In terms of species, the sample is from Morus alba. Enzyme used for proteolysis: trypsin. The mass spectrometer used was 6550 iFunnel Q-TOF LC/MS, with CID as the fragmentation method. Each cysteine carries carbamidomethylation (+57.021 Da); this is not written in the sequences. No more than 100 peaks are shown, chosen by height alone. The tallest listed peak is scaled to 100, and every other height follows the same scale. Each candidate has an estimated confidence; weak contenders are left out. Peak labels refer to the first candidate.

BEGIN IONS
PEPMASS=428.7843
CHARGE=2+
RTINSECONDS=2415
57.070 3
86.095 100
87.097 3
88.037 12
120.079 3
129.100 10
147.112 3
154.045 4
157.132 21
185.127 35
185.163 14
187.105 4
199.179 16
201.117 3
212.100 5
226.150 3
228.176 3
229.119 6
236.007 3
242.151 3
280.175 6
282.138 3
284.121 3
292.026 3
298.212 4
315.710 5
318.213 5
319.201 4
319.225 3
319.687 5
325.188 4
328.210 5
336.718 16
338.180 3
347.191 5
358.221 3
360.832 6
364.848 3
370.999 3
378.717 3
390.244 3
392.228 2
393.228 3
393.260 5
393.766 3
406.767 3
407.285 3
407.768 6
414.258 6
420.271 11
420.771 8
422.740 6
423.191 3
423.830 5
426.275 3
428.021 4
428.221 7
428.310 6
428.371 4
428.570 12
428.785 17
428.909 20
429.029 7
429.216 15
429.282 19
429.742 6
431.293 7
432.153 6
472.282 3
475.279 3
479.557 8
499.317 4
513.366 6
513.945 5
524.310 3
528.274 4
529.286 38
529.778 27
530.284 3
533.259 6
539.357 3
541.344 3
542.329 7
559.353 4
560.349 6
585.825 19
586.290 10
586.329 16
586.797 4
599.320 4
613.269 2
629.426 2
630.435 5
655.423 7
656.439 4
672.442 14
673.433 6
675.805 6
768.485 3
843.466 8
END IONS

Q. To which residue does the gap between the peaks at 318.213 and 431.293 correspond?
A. The peaks are 113.080 apart, matching leucine or isoleucine (L/I) with residue mass 113.084.

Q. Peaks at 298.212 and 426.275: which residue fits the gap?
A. A difference of 128.063 is observed; it matches glutamine (Q), residue mass 128.059.

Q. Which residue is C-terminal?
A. Lysine, written K.

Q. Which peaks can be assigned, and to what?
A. 86.095 (immonium L/I) | 185.127 (b2) | 157.132 (a2) | 428.785 (parent++) | 336.718 (y5++) | 672.442 (y5) | 420.271 (parent-NH3++) | 129.100 (y1-H2O) | 420.771 (parent-NH3++ 13C) | 431.293 (y3) | 542.329 (y4-NH3) | 655.423 (y5-NH3) | 393.260 (y6++) | 328.210 (y5-NH3++) | 318.213 (y2) | 298.212 (b3) | 559.353 (y4) | 541.344 (y4-H2O) | 147.112 (y1) | 426.275 (b4) | 539.357 (b5) | 768.485 (y6-NH3)

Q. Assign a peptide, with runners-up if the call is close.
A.
  ALLQIK(carb)K - 90%

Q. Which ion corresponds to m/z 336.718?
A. It is y5++ at m/z 336.718: the last 5 residues (LQIKK), charge 2+.

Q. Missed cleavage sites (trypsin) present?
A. None present.

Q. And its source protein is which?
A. Polygalacturonase inhibitor (L484_028060, W9S814, Morus notabilis), residues 36 to 42 (shared; other genes: 2).